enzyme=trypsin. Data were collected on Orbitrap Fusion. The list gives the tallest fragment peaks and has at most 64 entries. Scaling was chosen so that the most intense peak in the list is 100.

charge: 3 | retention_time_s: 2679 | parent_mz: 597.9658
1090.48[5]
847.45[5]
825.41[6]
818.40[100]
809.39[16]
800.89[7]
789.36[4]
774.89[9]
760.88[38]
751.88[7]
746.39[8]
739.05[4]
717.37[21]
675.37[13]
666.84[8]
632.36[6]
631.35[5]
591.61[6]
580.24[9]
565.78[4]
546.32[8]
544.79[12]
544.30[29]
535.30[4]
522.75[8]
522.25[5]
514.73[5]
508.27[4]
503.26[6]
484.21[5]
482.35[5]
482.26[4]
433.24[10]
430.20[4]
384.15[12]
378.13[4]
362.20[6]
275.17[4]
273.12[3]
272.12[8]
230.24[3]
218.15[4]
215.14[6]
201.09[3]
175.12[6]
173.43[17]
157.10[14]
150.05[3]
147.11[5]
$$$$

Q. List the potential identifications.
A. GVDSTNRTNTAELASGAK
Certainty: near certain, 99%

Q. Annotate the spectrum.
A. y1 = 147.11; b2 = 157.10; internal AE = 201.09; y2 = 218.15; b3 = 272.12; y3 = 275.17; y4 = 362.20; y5 = 433.24; b10-H2O++ = 514.73; y6 = 546.32; y13++ = 666.84; y7 = 675.37; y14++ = 717.37; y8 = 746.39; y15-H2O++ = 751.88; y15++ = 760.88; y16-H2O++ = 809.39; y16++ = 818.40; y9 = 847.45

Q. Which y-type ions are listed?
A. y1, y2, y3, y4, y5, y6, y7, y8, y9, y13, y14, y15 and y16.